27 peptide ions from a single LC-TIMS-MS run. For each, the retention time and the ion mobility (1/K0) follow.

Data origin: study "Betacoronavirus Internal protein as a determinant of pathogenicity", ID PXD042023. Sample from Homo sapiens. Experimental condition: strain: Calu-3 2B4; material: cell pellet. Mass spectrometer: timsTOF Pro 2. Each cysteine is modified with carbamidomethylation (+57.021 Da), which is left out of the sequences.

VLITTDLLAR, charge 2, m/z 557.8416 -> 1/K0 0.902, RT 40.9 min
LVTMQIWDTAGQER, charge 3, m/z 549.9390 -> 1/K0 0.846, RT 40.8 min
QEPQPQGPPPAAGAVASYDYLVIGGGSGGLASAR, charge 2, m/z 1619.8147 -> 1/K0 1.512, RT 47.3 min
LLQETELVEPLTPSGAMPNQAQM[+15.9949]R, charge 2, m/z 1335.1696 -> 1/K0 1.400, RT 43.0 min
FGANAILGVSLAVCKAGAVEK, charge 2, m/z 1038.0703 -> 1/K0 1.342, RT 43.2 min
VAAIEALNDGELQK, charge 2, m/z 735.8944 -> 1/K0 1.032, RT 33.9 min
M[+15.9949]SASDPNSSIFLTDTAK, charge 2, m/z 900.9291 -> 1/K0 1.117, RT 33.5 min
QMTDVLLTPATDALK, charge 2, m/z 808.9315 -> 1/K0 1.076, RT 43.8 min
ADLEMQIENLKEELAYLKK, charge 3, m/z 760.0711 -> 1/K0 1.028, RT 46.6 min
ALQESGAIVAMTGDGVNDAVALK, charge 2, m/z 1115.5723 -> 1/K0 1.369, RT 43.3 min
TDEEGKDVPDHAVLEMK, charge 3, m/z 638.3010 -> 1/K0 0.882, RT 24.4 min
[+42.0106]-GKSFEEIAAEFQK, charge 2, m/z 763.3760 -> 1/K0 1.060, RT 43.0 min
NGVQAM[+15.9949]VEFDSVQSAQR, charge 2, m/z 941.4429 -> 1/K0 1.125, RT 30.3 min
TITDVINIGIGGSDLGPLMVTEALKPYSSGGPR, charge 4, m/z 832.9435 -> 1/K0 1.091, RT 54.2 min
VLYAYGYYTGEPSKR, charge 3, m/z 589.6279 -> 1/K0 0.908, RT 28.3 min
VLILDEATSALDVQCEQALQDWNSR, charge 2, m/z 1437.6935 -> 1/K0 1.438, RT 51.8 min
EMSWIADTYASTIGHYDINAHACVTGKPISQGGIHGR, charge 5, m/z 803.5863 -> 1/K0 1.044, RT 41.4 min
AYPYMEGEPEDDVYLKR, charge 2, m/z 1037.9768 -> 1/K0 1.225, RT 34.8 min
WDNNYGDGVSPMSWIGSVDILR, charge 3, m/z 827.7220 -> 1/K0 1.005, RT 54.9 min
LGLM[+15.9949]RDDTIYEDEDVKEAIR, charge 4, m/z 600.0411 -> 1/K0 0.872, RT 33.9 min
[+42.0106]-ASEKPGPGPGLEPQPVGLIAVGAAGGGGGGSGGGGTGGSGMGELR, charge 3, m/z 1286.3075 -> 1/K0 1.442, RT 45.3 min
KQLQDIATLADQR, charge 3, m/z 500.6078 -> 1/K0 0.799, RT 28.0 min
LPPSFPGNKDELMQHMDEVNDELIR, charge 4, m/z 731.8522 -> 1/K0 0.954, RT 42.5 min
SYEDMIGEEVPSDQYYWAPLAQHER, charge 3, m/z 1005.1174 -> 1/K0 1.103, RT 45.7 min
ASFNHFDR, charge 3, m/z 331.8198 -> 1/K0 0.684, RT 13.4 min
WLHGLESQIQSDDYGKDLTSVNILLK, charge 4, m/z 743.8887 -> 1/K0 1.023, RT 46.3 min
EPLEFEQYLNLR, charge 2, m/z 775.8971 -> 1/K0 1.067, RT 46.9 min